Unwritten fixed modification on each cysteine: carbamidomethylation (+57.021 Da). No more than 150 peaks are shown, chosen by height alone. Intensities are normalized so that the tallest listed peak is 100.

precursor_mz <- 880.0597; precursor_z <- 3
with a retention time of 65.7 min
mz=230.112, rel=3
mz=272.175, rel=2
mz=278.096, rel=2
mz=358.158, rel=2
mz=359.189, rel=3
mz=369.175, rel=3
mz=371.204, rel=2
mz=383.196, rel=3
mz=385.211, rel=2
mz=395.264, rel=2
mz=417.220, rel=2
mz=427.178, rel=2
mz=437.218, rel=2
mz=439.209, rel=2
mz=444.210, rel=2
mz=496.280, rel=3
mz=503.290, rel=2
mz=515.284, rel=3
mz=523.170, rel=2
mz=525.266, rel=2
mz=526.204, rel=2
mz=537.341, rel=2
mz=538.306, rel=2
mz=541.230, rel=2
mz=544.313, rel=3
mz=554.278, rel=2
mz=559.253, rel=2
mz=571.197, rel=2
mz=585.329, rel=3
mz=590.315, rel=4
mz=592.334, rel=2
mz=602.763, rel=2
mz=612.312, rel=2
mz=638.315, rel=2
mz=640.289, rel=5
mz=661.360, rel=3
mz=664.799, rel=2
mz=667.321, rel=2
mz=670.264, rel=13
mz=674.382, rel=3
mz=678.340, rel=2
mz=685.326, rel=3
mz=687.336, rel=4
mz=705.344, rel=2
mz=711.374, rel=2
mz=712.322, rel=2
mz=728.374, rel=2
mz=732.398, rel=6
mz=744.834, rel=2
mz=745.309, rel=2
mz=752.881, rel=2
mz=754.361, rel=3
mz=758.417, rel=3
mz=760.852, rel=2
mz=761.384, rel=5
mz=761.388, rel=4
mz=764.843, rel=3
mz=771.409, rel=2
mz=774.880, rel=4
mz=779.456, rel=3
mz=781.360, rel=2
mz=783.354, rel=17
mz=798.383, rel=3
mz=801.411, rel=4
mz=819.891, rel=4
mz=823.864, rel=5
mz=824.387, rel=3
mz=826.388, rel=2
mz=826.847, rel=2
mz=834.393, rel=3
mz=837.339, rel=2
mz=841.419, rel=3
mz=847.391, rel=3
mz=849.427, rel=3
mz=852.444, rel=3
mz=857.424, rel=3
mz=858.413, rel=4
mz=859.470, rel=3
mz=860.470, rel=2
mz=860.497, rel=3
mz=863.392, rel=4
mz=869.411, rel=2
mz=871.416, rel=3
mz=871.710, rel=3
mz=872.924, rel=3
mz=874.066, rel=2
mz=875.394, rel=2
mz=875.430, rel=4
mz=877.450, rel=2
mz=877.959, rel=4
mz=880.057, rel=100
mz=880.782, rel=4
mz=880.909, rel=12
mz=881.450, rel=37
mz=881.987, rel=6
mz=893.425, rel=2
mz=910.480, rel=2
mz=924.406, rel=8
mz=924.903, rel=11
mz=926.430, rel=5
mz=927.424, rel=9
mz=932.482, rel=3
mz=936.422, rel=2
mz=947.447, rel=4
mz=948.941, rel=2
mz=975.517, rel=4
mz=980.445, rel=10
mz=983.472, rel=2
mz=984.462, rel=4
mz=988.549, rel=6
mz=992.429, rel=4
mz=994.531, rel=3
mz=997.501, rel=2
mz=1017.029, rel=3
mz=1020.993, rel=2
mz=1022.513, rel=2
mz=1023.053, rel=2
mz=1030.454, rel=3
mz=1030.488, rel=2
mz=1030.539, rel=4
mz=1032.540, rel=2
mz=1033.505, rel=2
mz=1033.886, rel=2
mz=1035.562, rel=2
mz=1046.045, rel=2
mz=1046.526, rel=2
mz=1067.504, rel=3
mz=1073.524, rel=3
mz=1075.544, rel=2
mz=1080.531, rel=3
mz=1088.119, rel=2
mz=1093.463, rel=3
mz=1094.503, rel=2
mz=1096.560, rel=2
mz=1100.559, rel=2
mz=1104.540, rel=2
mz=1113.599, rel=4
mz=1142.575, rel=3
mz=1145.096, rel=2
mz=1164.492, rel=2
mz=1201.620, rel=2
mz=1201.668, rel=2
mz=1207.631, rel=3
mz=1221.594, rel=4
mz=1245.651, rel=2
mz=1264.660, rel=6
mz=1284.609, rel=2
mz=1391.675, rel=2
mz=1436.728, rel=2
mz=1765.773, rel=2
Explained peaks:
* 687.336 = y5
* 437.218 = y6^2 +W
* 823.864 = y13^2
* 948.941 = y15^2 +HL
* 984.462 = y16^2 +A
* 427.178 = b4
* 992.429 = b9
* 826.847 = b15^2
* 1765.773 = b16 +L
* 664.799 = y10-NH3^2
* 871.416 = y14-H2O^2
* 1093.463 = b19-NH3^2
* 874.066 = p-H2O^3
* 880.057 = p^3
Shortlist:
#1 [-17.0265]-QSDIEDAHLPGFEDDLWNHFNR - uncertain
Observed mass: 2637.157 Da

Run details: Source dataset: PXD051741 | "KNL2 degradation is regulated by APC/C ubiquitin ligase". Sample from Arabidopsis thaliana. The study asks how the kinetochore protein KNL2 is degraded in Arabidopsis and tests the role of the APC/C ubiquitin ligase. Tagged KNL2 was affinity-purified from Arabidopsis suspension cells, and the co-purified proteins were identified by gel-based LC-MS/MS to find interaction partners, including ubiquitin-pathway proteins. Conditions of this sample: extract: IgG bead affinity purification, in-gel tryptic digest. Digestion enzyme: trypsin. Data were collected on maXis.